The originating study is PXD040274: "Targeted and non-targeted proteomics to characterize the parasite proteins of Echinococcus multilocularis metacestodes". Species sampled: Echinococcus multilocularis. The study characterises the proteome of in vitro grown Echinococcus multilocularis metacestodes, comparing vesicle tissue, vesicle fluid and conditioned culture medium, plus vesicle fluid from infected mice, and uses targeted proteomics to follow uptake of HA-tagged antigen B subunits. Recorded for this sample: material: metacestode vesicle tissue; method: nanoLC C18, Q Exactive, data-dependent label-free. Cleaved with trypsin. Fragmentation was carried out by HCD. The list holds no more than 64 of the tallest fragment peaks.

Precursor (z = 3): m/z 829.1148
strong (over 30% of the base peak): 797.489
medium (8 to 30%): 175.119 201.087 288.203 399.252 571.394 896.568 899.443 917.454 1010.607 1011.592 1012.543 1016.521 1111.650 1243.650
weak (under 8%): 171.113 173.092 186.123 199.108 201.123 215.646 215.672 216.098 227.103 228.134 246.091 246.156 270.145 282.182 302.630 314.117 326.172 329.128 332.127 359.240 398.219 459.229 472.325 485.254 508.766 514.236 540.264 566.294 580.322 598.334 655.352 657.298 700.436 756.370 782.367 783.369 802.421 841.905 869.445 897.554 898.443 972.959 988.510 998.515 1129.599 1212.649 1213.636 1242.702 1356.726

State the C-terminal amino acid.
It is arginine (R).

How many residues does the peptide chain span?
A total of 22 residues.

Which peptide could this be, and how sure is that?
{"LFHSLGFDVINMTNVPEVILAR": "very strong, 99%"}

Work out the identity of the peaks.
  171.113 int. LG
  175.119 y1
  199.108 int. PE-CO
  201.123 int. SL
  216.098 int. TN
  227.103 int. PE
  228.134 int. IN
  246.091 int. NM
  246.156 y2
  326.172 int. VPE
  359.240 y3
  398.219 b3
  399.252 y7++
  459.229 b8++
  472.325 y4
  485.254 b4
  508.766 b9++
  571.394 y5
  580.322 b5-H2O
  598.334 b5
  655.352 b6
  700.436 y6
  797.489 y7
  802.421 b7
  896.568 y8
  899.443 b8-H2O
  917.454 b8
  998.515 b9-H2O
  1010.607 y9
  1016.521 b9
  1111.650 y10
  1129.599 b10
  1242.702 y11
  1243.650 b11
  1356.726 y12

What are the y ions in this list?
y1, y2, y3, y4, y5, y6, y7, y8, y9, y10, y11 and y12.